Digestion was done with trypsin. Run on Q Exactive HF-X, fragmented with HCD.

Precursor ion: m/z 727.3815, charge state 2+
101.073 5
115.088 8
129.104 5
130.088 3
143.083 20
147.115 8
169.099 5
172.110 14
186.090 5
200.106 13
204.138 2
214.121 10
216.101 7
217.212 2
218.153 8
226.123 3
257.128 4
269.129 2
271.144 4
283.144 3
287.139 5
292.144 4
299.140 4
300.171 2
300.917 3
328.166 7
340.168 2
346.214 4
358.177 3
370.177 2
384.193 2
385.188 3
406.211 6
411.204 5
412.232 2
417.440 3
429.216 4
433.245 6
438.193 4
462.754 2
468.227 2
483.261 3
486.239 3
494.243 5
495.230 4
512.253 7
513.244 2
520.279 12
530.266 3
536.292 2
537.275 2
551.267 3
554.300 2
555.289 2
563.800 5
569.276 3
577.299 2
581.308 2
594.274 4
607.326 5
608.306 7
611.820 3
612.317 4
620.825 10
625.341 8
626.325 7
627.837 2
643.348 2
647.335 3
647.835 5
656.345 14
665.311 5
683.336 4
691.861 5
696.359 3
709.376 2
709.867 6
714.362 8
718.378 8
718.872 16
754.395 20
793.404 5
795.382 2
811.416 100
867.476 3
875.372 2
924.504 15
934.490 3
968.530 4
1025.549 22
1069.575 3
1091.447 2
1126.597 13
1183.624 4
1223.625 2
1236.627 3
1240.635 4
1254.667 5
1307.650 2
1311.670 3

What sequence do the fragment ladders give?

Charge 2+ and m/z 727.3815 put the neutral mass of the precursor at 1452.748 Da.

y series, C-terminal residue first, counted from water plus a proton (19.018):
y1 147.115: +128.097 = K
y2 218.153: +71.038 = A
y ion 346.214: +128.061 = a gap (could be Q, or A + G, in either order)
y ion 433.245: +87.031 = S
y ion 520.279: +87.034 = S
y ion 714.362: +194.083 = a gap (could be G + H, in either order)
y ion 811.416: +97.054 = P
y ion 924.504: +113.088 = L/I
y ion 1025.549: +101.045 = T
y ion 1126.597: +101.048 = T
y ion 1240.635: +114.038 = N
y ion 1311.670: +71.035 = A
Spacing between the final y ion and MH+: 142.09 = tentatively A + A

We read the b series from the N-terminus, starting from a proton (1.007):
b2 143.083: +142.076 = tentatively A + A
b3 214.121: +71.038 = A
b4 328.166: +114.045 = N
b5 429.216: +101.050 = T
b6 530.266: +101.050 = T
b7 643.348: +113.082 = L/I
b9 934.490: +291.142 = a gap (could be K + Y, in either order)
b ion 1307.650: +373.160 = a gap that this step does not resolve
The whole peptide (MH+ - H2O) lies 128.10 above the last b ion, matching K

From these steps alone: <gap 142.076>ANTTLP<gap 194.083>SS<gap 128.061>AK. L is written for L/I.

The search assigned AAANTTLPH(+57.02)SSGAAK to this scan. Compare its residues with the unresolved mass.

142.076 Da is AA, whose residues add up to 142.074.
194.083 Da is H(+57.02), whose residues add up to 194.080.
128.061 Da is GA, whose residues add up to 128.059.
Its calculated mass is 1452.732 Da, and the precursor gives 1452.748.

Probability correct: 0.90
Fragment annotation:
| m/z | ion |
|---|---|
| 115.088 | a2 |
| 129.104 | y1-H2O |
| 130.088 | y1-NH3 |
| 143.083 | b2 |
| 147.115 | y1 |
| 186.090 | internal AN |
| 200.106 | internal GAA |
| 214.121 | b3 |
| 216.101 | internal NT |
| 218.153 | y2 |
| 257.128 | internal AAN |
| 269.129 | internal ANT-H2O |
| 287.139 | internal ANT |
| 292.144 | internal PH(+57.02) |
| 300.171 | a4 |
| 328.166 | b4 |
| 346.214 | y4 |
| 358.177 | internal AANT |
| 406.211 | y8++ |
| 411.204 | b5-H2O |
| 429.216 | b5 |
| 433.245 | y5 |
| 462.754 | y9++ |
| 512.253 | b6-H2O |
| 520.279 | y6 |
| 530.266 | b6 |
| 555.289 | y11-NH3++ |
| 563.800 | y11++ |
| 594.274 | internal PH(+57.02)SSGA |
| 611.820 | y12-H2O++ |
| 612.317 | y12-NH3++ |
| 620.825 | y12++ |
| 625.341 | b7-H2O |
| 626.325 | b7-NH3 |
| 643.348 | b7 |
| 647.335 | y13-H2O++ |
| 647.835 | y13-NH3++ |
| 656.345 | y13++ |
| 691.861 | y14++ |
| 714.362 | y7 |
| 718.378 | precursor-H2O++ |
| 718.872 | precursor-NH3++ |
| 793.404 | y8-H2O |
| 811.416 | y8 |
| 924.504 | y9 |
| 934.490 | b9 |
| 1025.549 | y10 |
| 1126.597 | y11 |
| 1223.625 | y12-NH3 |
| 1240.635 | y12 |
| 1307.650 | b14 |
| 1311.670 | y13 |